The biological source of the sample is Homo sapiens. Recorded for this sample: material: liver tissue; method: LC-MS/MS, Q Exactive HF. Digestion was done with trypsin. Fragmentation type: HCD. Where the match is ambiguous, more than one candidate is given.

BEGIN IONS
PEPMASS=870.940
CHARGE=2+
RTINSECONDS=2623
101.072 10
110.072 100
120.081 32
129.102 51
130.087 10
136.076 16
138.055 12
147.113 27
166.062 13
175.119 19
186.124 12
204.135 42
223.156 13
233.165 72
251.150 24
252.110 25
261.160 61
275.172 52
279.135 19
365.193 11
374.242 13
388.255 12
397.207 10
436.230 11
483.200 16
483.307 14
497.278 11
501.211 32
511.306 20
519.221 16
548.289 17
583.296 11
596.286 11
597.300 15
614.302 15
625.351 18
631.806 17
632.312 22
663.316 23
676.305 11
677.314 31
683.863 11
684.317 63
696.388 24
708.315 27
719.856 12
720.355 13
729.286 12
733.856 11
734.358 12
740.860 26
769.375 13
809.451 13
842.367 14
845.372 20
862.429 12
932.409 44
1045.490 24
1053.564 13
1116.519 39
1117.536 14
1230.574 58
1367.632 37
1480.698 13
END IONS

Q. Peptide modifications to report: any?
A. Yes, modified as follows: carbamidomethylation on C10 and carbamidomethylation on C11.

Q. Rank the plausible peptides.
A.
1) FIIHNALSHC[Carbamidomethyl]C[Carbamidomethyl]LAGK (high, 99%)

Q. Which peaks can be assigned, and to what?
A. 147.113 y1, 204.135 y2, 275.172 y3, 388.255 y4, 548.289 y5, 708.315 y6, 845.372 y7, 932.409 y8, 1045.490 y9, 1116.519 y10, 1230.574 y11, 1367.632 y12, 684.317 y12++, 1480.698 y13, 740.860 y13++, 261.160 b2, 374.242 b3, 511.306 b4, 625.351 b5, 696.388 b6, 597.300 b10++, 677.314 b11++, 733.856 b12++, 769.375 b13++, 129.102 y1-H2O, 130.087 y1-NH3, 186.124 y2-H2O, 233.165 a2, 483.307 a4, 862.429 prec-NH3++, 223.156 IH-CO internal, 251.150 IH internal, 252.110 HN internal, 365.193 IHN internal, 436.230 IHNA internal, 110.072 H immonium, 120.081 F immonium, 734.358 b12++ 13C

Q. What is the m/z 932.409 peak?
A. The peak at m/z 932.409 comes from y8, that is, the last 8 residues (SHCCLAGK), charge 1+.

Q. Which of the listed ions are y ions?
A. y1, y2, y3, y4, y5, y6, y7, y8, y9, y10, y11, y12 and y13.

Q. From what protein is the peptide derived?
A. Calmodulin-regulated spectrin-associated protein 3 (CAMSAP3, Q9P1Y5), residues 1123 to 1137.

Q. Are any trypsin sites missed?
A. There are none.